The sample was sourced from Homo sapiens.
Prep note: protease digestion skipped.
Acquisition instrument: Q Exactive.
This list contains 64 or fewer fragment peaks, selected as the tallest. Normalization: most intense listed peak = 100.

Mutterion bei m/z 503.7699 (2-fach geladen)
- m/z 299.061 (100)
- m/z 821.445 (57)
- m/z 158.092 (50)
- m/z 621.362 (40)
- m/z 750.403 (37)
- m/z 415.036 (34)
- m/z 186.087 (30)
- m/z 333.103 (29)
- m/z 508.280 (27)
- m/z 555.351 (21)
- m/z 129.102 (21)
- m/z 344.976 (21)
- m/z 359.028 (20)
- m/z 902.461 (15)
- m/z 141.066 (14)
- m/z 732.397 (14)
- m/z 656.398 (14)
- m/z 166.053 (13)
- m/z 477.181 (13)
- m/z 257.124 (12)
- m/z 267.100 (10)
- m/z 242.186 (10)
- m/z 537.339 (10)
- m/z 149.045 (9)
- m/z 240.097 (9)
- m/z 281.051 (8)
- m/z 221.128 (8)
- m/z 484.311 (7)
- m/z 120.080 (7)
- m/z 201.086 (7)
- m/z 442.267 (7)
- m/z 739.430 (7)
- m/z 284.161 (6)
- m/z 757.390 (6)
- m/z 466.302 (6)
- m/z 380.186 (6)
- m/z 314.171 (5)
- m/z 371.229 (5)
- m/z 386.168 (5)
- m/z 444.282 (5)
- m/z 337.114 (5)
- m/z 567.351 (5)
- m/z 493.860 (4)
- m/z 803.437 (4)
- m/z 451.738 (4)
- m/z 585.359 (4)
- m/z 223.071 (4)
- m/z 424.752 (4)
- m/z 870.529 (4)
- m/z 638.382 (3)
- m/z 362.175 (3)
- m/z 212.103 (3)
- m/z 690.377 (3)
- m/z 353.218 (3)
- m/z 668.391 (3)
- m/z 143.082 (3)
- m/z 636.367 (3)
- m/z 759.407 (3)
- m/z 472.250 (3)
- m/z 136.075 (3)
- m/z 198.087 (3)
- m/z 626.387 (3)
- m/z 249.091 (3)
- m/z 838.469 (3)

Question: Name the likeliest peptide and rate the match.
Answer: NAAEIKLTM(ox)
Conf.: almost certain
Could also be: none close

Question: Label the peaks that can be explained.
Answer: 143.082 [internal-AA], 158.092 [a2], 166.053 [y1], 186.087 [b2], 201.086 [internal-AE], 240.097 [b3-NH3], 242.186 [internal-IK], 249.091 [y2-H2O], 257.124 [b3], 267.100 [y2], 314.171 [internal-AEI], 353.218 [internal-EIK-H2O], 362.175 [y3-H2O], 371.229 [internal-EIK], 380.186 [y3], 386.168 [b4], 442.267 [internal-AEIK], 444.282 [y4-CH4SO], 484.311 [internal-EIKL], 508.280 [y4], 621.362 [y5], 732.397 [y6-H2O], 750.403 [y6], 803.437 [y7-H2O], 821.445 [y7]